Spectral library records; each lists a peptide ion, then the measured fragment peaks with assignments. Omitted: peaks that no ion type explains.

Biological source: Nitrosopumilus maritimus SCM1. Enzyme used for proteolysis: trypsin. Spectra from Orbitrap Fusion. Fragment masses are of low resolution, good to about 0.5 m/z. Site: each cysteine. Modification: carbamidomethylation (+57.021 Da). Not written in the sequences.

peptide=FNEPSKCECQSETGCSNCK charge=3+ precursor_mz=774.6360
234.11 128 a2
244.12 184 b2-18
245.09 323 b2-17
262.13 999 b2
289.15 81 y2-18
307.19 194 y2
374.19 227 b3-17
391.17 502 b3
392.17 107 b3 13C
421.19 98 y3
488.22 77 b4
491.20 75 y4-17
508.26 260 y4
576.74 93 b9(2+) or y10-18(2+)
668.27 190 y5
725.34 698 y6
726.38 210 y6 13C
826.41 765 y7
827.34 295 y7 13C
955.38 454 y8
956.38 159 y8 13C
966.42 757 y16(2+)
992.53 91 b8
1021.93 117 y17-18(2+)
1042.44 638 y9
1043.46 347 y9 13C
1152.49 125 b9
1153.43 149 y10-17
1154.46 80 y10-17 13C
1170.48 87 y10
Assignment confidence: high, 99%

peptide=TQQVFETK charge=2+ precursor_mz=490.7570
120.13 185 immonium F
129.10 203 y1-18
147.12 172 y1
202.15 105 a2
212.12 185 b2-18
230.15 999 b2
248.21 686 y2
341.17 100 b3-17
358.20 265 b3
359.21 268 y3-18
377.26 208 y3
506.28 70 y4-18
524.31 650 y4
525.29 175 y4 13C
587.35 67 b5-17
605.34 77 y5-18
623.41 514 y5
624.39 168 y5 13C
733.44 267 b6
734.40 611 y6-17
735.41 255 y6-17 13C
751.45 991 y6
752.39 496 y6 13C
862.45 243 y7-17
863.45 142 y7-17 13C
Assignment confidence: high, 99%